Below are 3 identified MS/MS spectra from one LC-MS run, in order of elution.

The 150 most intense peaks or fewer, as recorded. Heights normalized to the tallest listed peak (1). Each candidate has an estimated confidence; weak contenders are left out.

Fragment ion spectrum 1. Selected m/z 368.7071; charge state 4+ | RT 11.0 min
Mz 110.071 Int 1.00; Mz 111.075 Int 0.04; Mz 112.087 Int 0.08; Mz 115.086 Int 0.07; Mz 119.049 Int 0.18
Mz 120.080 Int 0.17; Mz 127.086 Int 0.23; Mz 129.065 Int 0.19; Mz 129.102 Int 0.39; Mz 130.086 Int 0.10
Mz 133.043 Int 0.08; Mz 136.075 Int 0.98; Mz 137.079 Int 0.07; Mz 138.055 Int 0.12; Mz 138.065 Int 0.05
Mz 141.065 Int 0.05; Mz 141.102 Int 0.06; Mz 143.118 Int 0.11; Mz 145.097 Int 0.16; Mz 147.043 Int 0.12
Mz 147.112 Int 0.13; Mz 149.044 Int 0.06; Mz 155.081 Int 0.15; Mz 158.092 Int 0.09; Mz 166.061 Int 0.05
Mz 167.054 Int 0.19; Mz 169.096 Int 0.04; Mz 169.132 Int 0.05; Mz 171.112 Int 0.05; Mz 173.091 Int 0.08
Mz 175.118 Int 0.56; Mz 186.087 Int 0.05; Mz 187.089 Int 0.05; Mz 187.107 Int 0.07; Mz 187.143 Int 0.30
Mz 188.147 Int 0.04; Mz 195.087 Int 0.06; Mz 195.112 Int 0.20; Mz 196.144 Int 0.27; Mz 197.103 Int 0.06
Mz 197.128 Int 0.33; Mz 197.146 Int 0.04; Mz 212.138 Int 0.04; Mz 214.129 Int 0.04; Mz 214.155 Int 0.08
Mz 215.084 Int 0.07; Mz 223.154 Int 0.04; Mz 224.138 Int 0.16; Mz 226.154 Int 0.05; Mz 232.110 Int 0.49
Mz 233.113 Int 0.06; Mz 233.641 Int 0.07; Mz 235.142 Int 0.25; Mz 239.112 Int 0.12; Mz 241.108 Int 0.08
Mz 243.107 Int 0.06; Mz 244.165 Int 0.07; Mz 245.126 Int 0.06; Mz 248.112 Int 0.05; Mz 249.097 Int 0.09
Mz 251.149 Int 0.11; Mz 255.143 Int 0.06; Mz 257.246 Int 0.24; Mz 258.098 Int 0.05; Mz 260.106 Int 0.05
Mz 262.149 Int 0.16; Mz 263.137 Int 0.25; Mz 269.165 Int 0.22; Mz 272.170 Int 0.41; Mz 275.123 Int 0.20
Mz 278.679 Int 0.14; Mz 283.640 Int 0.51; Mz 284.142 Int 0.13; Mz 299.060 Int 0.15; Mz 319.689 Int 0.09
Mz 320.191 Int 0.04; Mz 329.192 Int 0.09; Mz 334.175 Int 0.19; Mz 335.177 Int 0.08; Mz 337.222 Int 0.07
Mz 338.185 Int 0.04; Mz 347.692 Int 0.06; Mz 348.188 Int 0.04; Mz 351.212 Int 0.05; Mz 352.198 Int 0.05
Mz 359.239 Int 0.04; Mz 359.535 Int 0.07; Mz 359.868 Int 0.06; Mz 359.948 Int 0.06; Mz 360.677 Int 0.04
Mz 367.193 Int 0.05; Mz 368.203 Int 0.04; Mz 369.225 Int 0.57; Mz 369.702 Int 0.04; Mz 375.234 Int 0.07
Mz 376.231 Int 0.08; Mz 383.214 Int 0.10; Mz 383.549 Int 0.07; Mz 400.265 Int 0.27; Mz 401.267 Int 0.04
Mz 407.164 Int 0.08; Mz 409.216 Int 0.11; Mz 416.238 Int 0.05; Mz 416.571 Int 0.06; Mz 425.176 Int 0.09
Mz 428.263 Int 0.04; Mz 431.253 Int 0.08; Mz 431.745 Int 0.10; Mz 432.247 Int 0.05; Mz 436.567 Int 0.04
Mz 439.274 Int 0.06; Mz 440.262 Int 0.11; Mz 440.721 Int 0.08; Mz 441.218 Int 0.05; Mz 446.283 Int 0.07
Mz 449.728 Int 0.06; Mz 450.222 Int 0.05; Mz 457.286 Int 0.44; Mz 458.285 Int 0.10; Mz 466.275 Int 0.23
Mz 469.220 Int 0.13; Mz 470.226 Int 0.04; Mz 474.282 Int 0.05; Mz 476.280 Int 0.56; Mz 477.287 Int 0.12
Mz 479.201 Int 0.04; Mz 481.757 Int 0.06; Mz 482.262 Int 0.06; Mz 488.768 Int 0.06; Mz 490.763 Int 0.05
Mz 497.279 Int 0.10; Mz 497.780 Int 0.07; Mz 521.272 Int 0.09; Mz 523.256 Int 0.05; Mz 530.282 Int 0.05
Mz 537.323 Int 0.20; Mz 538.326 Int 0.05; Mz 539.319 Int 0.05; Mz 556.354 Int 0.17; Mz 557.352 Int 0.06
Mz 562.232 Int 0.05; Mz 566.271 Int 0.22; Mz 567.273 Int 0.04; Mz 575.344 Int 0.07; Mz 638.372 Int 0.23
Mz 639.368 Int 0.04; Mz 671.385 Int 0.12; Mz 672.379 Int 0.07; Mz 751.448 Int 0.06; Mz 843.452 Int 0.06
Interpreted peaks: 147.112 -> y1 | 244.165 -> y2 | 400.265 -> y3 | 457.286 -> y4 | 556.354 -> y5 | 278.679 -> y5++ | 671.385 -> y6 | 490.763 -> y9++ | 672.379 -> y12++ | 129.102 -> y1-H2O | 130.086 -> y1-NH3 | 226.154 -> y2-H2O | 439.274 -> y4-H2O | 440.262 -> y4-NH3 | 481.757 -> y9-H2O++ | 224.138 -> b2-H2O | 337.222 -> b3-H2O | 474.282 -> b4-H2O | 449.728 -> b8-H2O++ | 450.222 -> b8-NH3++ | 214.155 -> a2 | 110.071 -> Imm-H | 112.087 -> Imm-R-NH3 | 111.075 -> Imm-H isotope | 401.267 -> y3 isotope | 458.285 -> y4 isotope | 482.262 -> y9-H2O++ isotope
Top candidate: QIIHHTADVGRPK
Match probability: 0.99

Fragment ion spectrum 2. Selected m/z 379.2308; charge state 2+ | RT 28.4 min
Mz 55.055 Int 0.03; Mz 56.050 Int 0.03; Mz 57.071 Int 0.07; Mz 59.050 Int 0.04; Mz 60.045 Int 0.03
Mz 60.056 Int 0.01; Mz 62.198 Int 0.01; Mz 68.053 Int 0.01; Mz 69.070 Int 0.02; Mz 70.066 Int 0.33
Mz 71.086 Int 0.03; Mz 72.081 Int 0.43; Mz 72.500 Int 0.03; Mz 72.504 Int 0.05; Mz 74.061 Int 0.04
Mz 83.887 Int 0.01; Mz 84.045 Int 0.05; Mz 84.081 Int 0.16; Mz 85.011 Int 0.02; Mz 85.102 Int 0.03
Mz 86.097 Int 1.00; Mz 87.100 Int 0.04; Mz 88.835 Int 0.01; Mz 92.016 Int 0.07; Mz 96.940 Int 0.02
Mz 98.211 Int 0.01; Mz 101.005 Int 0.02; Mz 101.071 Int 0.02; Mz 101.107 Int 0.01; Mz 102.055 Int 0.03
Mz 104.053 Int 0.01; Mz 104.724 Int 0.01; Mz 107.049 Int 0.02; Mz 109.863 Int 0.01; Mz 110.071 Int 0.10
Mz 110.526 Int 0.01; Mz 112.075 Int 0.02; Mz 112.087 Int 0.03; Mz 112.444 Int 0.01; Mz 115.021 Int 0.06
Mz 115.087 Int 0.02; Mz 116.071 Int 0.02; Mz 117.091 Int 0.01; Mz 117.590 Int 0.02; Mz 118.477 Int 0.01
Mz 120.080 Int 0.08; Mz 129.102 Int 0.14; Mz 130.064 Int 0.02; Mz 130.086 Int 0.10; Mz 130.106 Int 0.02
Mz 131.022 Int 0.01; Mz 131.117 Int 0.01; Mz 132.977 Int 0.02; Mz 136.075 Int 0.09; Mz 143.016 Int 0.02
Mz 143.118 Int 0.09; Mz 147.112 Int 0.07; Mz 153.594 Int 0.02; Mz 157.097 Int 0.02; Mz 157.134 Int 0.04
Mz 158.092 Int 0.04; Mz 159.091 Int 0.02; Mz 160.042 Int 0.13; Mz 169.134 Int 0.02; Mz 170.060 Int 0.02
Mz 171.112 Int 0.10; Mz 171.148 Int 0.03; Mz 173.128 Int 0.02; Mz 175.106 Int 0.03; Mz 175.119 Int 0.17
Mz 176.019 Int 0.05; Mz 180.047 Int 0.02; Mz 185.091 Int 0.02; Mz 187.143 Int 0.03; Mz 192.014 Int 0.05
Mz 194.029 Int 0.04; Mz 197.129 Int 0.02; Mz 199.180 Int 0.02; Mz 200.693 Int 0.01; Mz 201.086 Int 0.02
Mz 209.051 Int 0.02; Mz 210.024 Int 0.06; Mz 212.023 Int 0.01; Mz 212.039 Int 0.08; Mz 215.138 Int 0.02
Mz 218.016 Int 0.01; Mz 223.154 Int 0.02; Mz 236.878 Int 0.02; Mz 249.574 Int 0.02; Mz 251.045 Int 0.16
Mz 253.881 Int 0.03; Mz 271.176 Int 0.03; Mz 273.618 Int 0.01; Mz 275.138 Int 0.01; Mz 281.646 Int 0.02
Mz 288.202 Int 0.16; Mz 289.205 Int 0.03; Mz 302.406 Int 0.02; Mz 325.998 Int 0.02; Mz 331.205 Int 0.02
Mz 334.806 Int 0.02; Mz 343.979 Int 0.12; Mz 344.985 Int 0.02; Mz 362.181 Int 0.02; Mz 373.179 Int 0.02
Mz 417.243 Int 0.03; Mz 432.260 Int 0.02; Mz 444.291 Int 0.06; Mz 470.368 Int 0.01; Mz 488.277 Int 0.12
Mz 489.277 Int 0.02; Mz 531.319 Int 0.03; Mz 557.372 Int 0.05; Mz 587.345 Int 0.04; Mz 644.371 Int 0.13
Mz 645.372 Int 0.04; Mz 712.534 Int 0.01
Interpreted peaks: 175.119 -> y1 | 288.202 -> y2 | 417.243 -> y3 | 488.277 -> y4 | 587.345 -> y5 | 644.371 -> y6 | 171.112 -> b2 | 158.092 -> y1-NH3 | 271.176 -> y2-NH3 | 143.118 -> a2 | 72.081 -> Imm-V | 84.045 -> Imm-E-H2O | 86.097 -> Imm-L/I | 102.055 -> Imm-E | 112.087 -> Imm-R-NH3 | 87.100 -> Imm-L/I isotope | 289.205 -> y2 isotope | 489.277 -> y4 isotope | 645.372 -> y6 isotope
Top candidate: LGVAEIR
Match probability: 0.99

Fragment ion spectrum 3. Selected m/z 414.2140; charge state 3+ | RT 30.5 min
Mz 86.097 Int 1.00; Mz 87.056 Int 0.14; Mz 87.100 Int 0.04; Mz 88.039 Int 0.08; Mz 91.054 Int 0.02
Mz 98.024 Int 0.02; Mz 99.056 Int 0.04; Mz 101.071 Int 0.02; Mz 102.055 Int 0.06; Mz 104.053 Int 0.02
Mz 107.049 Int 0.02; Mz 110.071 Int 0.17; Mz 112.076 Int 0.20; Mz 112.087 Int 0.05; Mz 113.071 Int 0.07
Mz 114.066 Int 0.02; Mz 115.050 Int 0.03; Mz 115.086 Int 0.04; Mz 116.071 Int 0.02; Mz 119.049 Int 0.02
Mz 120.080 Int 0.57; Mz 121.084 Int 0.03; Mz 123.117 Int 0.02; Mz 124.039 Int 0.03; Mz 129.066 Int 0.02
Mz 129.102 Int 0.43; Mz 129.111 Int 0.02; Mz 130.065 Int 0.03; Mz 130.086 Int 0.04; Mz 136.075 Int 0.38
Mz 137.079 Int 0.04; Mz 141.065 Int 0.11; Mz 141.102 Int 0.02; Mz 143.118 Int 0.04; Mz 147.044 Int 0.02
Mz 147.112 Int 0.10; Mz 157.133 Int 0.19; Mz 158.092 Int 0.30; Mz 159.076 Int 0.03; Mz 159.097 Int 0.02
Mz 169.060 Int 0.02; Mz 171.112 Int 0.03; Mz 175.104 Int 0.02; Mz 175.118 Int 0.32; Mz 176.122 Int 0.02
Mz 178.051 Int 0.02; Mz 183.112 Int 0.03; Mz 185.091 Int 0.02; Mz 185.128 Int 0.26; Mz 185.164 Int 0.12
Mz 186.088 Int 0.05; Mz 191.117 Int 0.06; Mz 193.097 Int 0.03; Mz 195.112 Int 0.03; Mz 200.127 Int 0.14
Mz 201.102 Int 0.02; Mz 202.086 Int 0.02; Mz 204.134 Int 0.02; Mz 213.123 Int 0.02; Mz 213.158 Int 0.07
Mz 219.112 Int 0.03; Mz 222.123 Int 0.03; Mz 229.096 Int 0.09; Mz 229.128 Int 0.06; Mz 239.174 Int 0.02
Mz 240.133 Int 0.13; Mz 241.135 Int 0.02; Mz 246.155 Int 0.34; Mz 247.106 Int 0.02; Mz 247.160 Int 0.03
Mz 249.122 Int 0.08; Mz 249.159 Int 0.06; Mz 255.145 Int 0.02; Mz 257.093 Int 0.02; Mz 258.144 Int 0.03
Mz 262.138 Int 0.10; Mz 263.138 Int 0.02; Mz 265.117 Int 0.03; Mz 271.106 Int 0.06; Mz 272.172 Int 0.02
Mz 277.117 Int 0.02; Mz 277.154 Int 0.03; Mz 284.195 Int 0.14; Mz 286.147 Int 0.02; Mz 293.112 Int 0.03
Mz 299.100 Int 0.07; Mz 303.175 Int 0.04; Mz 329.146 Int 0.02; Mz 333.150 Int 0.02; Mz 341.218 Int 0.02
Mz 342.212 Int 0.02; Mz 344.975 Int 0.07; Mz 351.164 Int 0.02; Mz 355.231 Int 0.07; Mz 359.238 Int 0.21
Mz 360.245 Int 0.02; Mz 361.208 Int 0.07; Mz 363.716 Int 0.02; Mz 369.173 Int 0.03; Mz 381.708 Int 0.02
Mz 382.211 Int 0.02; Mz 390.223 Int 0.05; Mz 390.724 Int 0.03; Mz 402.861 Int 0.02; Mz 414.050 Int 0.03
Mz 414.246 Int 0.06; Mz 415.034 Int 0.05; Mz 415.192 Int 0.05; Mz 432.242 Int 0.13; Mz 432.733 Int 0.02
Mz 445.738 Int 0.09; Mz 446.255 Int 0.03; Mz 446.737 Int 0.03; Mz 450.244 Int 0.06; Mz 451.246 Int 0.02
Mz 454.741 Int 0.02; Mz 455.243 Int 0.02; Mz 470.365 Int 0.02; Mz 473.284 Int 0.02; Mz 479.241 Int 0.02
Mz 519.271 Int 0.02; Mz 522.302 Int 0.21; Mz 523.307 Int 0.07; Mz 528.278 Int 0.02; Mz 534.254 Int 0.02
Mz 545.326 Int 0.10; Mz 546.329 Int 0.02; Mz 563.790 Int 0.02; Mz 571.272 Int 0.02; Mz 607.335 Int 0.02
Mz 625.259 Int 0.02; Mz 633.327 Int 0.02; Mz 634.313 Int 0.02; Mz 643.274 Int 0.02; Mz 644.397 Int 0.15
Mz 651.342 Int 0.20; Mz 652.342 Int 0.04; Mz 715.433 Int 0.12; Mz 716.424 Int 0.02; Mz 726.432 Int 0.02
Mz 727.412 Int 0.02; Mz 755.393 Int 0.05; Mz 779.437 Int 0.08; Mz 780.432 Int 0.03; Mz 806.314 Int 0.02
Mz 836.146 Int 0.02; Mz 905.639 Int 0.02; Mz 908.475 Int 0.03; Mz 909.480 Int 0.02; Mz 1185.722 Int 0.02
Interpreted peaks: 175.118 -> y1 | 246.155 -> y2 | 359.238 -> y3 | 522.302 -> y4 | 651.342 -> y5 | 779.437 -> y6 | 390.223 -> y6++ | 908.475 -> y7 | 454.741 -> y7++ | 528.278 -> y8++ | 563.790 -> y9++ | 186.088 -> b2 | 333.150 -> b3 | 229.128 -> y2-NH3 | 342.212 -> y3-NH3 | 633.327 -> y5-H2O | 634.313 -> y5-NH3 | 381.708 -> y6-NH3++ | 445.738 -> y7-H2O++ | 519.271 -> y8-H2O++ | 169.060 -> b2-NH3 | 351.164 -> b6-H2O++ | 87.056 -> a1 | 158.092 -> a2 | 157.133 -> IA-CO internal | 185.128 -> IA internal | 191.117 -> AF-CO internal | 219.112 -> AF internal | 240.133 -> EK-H2O internal | 249.122 -> FE-CO internal | 249.159 -> YI-CO internal | 258.144 -> EK internal | 265.117 -> EY-CO internal | 277.117 -> FE internal | 277.154 -> YI internal | 293.112 -> EY internal | 534.254 -> FEKE internal | 86.097 -> Imm-L/I | 102.055 -> Imm-E | 112.087 -> Imm-R-NH3 | 120.080 -> Imm-F | 129.111 -> Imm-R | 136.075 -> Imm-Y | 87.100 -> Imm-L/I isotope | 121.084 -> Imm-F isotope | 137.079 -> Imm-Y isotope | 159.097 -> a2 isotope | 176.122 -> y1 isotope | 241.135 -> EK-H2O internal isotope | 247.160 -> y2 isotope | 360.245 -> y3 isotope | 382.211 -> y6-NH3++ isotope | 390.724 -> y6++ isotope | 455.243 -> y7++ isotope | 523.307 -> y4 isotope | 652.342 -> y5 isotope | 909.480 -> y7 isotope
Top candidate: NAFEKEYIAR
Match probability: 0.99

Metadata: organism=Nitrospira moscoviensis. Sample conditions: run type: fraction series; strain: M-1; genome: NZ_CP011801.1; material: cells; medium: NOB mineral salts medium with nitrite; setting: membrane bioreactor, steady state; extract: soluble protein fraction, high pH reversed-phase fractionated; fraction: high pH fraction 3. Peptides were produced with trypsin as the protease. Instrument | Q Exactive.